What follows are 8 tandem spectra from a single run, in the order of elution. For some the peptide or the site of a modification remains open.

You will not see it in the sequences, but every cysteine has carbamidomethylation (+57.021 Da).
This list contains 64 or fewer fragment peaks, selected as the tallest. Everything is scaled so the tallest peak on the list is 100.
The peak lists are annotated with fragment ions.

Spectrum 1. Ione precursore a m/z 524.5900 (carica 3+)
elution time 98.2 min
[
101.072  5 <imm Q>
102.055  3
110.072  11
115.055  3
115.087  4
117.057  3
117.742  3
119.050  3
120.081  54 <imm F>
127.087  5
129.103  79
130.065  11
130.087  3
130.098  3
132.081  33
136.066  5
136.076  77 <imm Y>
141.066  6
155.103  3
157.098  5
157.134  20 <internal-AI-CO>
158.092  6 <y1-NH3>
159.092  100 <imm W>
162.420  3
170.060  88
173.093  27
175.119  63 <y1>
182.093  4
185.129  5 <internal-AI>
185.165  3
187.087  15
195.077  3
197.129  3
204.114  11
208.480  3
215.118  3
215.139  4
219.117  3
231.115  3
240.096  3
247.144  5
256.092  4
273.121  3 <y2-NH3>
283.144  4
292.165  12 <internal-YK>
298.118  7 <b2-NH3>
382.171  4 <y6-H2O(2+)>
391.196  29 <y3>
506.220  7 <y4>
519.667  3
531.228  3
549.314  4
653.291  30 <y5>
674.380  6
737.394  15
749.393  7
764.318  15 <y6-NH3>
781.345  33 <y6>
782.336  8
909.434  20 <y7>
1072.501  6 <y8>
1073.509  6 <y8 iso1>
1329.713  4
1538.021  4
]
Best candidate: WQAIYKQFDTDR at M+1
Confidence in the match: fair, 80%
Also possible: WQ[Deamidated]AIYKQFDTDR [speculative, 10%]
Either deamidation, or the instrument picked a heavier isotope.
From protein: Calpain small subunit 1 (CAPNS1, P04632); Observed mass: 1570.748 Da (M+1 peak)

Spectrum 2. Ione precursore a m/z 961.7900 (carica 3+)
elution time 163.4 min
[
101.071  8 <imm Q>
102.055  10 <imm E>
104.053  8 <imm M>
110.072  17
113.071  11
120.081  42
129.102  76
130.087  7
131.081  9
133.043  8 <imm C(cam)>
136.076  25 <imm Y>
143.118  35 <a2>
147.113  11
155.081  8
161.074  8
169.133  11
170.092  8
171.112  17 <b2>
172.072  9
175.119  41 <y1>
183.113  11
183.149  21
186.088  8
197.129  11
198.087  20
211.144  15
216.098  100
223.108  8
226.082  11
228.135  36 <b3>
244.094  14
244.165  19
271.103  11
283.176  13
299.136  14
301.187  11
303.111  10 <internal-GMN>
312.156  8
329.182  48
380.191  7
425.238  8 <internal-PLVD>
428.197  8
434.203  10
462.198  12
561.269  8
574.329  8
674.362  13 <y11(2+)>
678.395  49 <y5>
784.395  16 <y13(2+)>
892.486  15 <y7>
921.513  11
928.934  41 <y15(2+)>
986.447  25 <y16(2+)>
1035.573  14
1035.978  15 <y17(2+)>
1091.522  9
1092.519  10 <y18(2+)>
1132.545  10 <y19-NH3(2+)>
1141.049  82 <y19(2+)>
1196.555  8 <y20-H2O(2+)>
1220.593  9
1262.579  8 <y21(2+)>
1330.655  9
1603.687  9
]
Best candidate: GIGMNEPLVDCEGYPRSDVDLYQVR at M+1
Confidence in the match: good, 90%
From protein: 26S proteasome non-ATPase regulatory subunit 9 (PSMD9, O00233); Observed mass: 2882.348 Da (M+1 peak)

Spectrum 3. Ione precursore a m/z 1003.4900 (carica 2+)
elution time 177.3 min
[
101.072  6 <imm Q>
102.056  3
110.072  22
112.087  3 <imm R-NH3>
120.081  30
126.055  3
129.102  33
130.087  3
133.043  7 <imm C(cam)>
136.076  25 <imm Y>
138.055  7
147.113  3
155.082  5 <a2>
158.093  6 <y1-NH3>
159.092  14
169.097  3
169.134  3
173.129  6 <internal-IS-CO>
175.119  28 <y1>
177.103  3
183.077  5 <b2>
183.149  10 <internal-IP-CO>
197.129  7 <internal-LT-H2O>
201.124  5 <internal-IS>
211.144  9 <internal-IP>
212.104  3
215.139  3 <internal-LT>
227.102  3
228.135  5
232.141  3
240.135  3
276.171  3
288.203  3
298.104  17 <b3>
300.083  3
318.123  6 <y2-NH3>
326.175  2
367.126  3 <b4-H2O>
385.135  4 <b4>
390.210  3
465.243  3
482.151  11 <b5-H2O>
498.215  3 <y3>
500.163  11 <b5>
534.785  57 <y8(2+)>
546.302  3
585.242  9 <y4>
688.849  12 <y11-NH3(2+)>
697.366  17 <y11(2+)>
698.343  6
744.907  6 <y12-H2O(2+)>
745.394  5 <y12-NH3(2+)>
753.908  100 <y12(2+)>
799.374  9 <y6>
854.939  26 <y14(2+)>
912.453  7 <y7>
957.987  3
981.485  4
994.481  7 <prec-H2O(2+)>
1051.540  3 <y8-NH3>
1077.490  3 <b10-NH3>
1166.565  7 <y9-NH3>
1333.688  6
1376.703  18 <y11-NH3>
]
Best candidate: [Gln->pyro-Glu]-QADSDIPLDRLTISYCR
Confidence in the match: firm, 99%
Mass error: +4.0 ppm; From protein: Large ribosomal subunit protein mL62 (MRPL58, Q14197); Observed mass: 2004.965 Da

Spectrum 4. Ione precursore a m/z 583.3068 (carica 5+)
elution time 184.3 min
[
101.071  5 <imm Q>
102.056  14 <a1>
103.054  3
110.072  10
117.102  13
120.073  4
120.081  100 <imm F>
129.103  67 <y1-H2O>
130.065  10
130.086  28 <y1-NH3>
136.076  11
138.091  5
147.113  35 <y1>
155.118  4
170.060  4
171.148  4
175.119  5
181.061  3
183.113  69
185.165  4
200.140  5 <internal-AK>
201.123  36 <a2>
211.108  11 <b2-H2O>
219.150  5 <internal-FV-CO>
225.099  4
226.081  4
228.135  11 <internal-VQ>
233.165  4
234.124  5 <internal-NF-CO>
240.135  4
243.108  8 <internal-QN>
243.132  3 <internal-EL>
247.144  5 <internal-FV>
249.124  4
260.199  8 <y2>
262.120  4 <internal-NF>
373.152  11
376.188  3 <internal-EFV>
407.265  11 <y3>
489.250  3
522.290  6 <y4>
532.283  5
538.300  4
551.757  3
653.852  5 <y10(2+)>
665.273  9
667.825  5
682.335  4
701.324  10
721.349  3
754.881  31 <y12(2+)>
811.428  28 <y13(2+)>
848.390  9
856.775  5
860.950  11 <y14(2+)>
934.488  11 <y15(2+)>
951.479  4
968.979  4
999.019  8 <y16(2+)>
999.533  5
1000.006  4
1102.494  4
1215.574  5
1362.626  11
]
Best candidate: EVVQNFAKEFVISDRKELEEDFIK
Confidence in the match: good, 90%
Mass error: +0.3 ppm; From protein: Coactosin-like protein (COTL1, Q14019); Observed mass: 2911.498 Da

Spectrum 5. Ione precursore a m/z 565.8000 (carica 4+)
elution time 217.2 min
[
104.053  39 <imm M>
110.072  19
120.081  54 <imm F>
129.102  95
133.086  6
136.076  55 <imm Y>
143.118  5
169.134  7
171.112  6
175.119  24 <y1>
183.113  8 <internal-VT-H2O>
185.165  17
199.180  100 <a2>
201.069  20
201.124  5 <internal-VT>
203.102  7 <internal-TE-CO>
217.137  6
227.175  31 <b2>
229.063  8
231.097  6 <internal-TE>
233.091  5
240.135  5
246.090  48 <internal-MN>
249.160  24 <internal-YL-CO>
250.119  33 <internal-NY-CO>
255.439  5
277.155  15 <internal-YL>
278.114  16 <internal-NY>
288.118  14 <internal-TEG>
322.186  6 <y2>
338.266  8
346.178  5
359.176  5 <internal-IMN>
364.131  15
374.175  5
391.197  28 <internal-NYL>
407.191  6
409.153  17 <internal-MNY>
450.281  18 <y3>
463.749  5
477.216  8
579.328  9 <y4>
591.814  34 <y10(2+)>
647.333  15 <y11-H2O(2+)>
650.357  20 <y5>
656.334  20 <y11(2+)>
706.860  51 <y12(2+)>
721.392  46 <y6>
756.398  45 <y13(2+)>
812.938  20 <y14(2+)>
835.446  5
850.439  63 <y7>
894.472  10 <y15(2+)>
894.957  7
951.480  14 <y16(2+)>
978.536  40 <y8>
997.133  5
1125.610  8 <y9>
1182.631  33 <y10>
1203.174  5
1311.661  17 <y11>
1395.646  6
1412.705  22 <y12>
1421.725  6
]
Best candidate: LIMNYLVTEGFKEAAEKFR at M+1
Confidence in the match: fair, 75%
Also possible: LIMN[Deamidated]YLVTEGFKEAAEKFR [speculative, 10%]
Either deamidation, or the instrument picked a heavier isotope.
From protein: Glucose-induced degradation protein 8 homolog (GID8, Q9NWU2); Observed mass: 2259.171 Da (M+1 peak)

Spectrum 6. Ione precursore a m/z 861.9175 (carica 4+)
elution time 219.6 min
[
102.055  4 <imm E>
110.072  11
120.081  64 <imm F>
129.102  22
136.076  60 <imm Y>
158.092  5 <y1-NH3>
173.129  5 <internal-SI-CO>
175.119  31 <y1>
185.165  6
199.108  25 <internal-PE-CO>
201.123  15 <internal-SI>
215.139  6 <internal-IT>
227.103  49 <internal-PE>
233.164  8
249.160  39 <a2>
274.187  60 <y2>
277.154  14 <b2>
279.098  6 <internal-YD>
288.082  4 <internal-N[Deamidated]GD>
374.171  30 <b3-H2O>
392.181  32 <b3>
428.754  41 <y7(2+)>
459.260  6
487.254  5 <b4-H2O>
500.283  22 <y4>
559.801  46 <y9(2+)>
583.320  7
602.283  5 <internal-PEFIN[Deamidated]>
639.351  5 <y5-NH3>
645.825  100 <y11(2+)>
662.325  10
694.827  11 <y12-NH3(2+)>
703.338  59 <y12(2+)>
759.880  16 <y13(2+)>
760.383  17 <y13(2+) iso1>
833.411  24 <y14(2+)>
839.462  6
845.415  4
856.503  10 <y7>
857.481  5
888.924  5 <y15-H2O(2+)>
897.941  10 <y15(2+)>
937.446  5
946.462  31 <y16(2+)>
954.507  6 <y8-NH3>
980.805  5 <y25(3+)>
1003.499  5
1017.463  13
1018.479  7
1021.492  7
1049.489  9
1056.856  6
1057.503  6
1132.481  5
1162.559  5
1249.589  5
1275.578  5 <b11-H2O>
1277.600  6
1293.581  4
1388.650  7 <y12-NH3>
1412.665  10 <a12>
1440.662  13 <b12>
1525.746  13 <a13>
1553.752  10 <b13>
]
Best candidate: LYDITEGERESFLPEFIN[Deamidated]GDFDSIRPEVR
Confidence in the match: firm, 99%
Mass error: -3.3 ppm; From protein: Thiamine pyrophosphokinase 1 (TPK1, Q9H3S4); Observed mass: 3443.641 Da

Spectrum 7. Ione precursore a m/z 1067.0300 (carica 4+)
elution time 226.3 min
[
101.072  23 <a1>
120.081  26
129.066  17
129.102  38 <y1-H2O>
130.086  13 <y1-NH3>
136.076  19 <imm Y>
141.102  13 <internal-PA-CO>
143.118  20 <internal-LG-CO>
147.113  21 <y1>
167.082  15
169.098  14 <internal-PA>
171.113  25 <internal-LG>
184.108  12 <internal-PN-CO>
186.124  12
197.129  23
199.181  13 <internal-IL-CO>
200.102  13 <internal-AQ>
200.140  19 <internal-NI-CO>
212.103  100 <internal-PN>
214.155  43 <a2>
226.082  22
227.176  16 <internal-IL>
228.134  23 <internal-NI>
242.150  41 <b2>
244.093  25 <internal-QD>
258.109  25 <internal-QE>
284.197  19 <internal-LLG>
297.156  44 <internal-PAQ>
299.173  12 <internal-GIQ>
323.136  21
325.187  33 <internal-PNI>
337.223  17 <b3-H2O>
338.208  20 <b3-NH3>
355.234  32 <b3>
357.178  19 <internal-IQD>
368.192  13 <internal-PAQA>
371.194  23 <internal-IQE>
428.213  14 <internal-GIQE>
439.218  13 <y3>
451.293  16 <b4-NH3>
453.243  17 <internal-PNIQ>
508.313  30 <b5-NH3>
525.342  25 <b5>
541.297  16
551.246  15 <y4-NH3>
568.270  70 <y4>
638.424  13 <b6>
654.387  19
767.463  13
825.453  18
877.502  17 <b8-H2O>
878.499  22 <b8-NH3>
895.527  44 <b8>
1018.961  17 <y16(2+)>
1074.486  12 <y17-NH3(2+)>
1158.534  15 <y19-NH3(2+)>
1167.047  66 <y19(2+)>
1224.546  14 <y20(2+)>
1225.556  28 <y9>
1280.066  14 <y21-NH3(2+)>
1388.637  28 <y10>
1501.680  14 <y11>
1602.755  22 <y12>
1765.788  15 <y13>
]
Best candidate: QILLGIQELLN[Deamidated]EPNIQDPAQAEAYTIYCQNRVEYEK
Confidence in the match: speculative, 35%
Also possible: QILLGIQELLNEPN[Deamidated]IQDPAQAEAYTIYCQNRVEYEK [speculative, 25%]; QILLGIQELLNEPNIQ[Deamidated]DPAQAEAYTIYCQNRVEYEK [speculative, 20%]; QILLGIQELLNEPNIQDPAQAEAYTIYCQNRVEYEK at M+1 [speculative, 5%]
From protein: SUMO-conjugating enzyme UBC9 (UBE2I, P63279); Observed mass: 4264.091 Da

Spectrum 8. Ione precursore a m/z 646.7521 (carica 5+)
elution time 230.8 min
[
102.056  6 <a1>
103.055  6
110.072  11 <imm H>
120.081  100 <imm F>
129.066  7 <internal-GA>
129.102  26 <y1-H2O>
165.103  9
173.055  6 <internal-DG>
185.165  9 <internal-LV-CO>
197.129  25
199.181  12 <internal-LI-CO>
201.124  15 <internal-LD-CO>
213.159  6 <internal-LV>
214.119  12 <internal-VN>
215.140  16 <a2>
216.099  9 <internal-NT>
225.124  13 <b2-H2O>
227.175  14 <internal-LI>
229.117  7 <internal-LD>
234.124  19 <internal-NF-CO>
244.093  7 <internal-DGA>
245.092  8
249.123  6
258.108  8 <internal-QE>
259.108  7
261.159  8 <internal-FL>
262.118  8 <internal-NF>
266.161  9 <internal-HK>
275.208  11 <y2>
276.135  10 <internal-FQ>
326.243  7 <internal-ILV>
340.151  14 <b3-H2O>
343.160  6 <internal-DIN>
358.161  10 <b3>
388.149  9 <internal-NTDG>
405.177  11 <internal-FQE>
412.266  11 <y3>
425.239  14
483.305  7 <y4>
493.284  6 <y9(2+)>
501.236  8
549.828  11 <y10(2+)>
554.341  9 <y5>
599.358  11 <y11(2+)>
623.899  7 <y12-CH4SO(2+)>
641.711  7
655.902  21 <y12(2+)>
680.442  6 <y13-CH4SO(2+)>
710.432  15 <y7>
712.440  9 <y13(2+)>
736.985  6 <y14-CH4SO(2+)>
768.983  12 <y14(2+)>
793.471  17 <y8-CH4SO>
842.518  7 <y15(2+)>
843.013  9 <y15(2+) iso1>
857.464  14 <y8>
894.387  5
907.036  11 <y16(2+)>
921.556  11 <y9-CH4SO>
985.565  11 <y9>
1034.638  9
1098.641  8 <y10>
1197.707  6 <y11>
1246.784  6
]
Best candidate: ELDINTDGAVNFQEFLILVIKM[Oxidation]GVAAHKK
Confidence in the match: firm, 99%
Mass error: +0.8 ppm; From protein: Protein S100-A8 (S100A8, P05109); Observed mass: 3228.724 Da

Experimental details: Sample from Homo sapiens. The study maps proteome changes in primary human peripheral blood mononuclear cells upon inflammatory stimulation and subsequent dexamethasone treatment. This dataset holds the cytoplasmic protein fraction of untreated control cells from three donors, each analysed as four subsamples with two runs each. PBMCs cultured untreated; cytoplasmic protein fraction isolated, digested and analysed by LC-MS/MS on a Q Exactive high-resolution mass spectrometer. Sample conditions: material: peripheral blood mononuclear cells; treatment: untreated control; extract: cytoplasmic proteins; method: LC-MS/MS, Q Exactive. Digestion protease: trypsin. Precursors were fragmented using HCD.